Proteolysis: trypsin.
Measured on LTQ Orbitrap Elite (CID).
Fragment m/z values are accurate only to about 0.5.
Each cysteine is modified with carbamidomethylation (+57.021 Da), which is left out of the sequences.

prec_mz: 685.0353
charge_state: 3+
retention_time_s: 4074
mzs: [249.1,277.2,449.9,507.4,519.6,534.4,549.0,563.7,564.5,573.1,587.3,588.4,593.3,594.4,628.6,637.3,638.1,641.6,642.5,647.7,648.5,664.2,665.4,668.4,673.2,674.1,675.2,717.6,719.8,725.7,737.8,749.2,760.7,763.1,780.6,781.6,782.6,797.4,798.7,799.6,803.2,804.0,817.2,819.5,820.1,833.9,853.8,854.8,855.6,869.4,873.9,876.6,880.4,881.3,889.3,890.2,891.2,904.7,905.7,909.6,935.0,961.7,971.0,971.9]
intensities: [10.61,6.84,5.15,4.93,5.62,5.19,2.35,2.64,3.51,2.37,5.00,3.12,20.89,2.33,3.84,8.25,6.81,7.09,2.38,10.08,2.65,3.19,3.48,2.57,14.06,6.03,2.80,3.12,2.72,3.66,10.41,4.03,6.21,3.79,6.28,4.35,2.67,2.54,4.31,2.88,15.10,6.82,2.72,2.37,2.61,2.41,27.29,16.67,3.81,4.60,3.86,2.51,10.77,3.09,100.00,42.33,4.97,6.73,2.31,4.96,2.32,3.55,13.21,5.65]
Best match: LYATMEK(+42.01)HKEVFFVIR
Confidence: toss-up
Close rivals: LYATMEKHK(+42.01)EVFFVIR (toss-up)
Protein match: Histone acetyltransferase p300 (EP300, Q09472)
Residues: 1584-1599
Organism: Homo sapiens
Labelled peaks (best match):
mz,ion
249.1,a2
277.2,b2
519.6,y8^2+
534.4,y4
593.3,y14^3+
637.3,b10^2+
647.7,y15^3+
673.2,y10^2+
737.8,y11^2+
780.6,y6
803.2,y12^2+
853.8,y13^2+
880.4,y14-H2O^2+ or y14-NH3^2+
889.3,y14^2+
909.6,y7
971.0,y15^2+